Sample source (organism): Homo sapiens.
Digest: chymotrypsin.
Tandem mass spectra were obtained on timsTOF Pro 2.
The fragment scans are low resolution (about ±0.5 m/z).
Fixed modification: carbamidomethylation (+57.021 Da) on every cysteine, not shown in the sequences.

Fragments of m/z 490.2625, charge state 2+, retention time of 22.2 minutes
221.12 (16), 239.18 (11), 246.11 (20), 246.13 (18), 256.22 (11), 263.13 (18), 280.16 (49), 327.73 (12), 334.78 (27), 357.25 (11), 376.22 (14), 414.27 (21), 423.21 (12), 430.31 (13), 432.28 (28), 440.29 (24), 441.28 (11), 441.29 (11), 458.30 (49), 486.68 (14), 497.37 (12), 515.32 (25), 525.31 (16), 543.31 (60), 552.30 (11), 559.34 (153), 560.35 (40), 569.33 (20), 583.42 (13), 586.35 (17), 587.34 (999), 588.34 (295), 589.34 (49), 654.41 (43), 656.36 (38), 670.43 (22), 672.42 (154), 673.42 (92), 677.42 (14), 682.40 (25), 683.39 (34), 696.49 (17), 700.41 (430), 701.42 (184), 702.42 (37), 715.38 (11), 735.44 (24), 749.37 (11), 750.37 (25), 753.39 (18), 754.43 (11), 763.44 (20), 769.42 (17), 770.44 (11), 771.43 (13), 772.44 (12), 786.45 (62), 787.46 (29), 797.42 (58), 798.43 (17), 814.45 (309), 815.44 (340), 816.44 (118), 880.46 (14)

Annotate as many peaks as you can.
- y_2 +NF, 280.16
- b_4, 458.30
- b_5 +E, 587.34
- b_6 +I, 700.41
- b_7 +N, 814.45
- b_4-H2O, 440.29
- b_5-H2O, 569.33
- b_6-H2O, 682.40
- b_6-NH3, 683.39
- b_7-NH3, 797.42
- a_5, 559.34
- a_6, 672.42
- a_7, 786.45
- b_5 iso1, 588.34
- b_6 iso1, 701.42
- b_7-NH3 iso1, 798.43

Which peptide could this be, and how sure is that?
VRTTEINF (confidence 99%)

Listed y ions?
y2.

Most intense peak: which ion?
The signal at m/z 587.34 is annotated b_5: the first 5 residues (VRTTE), charge 1+.

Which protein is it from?
Cellular retinoic acid-binding protein 2 (CRABP2, P29373), residues 59 to 66; the same sequence is also encoded elsewhere (other genes: 1).

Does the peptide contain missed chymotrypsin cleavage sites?
No missed sites.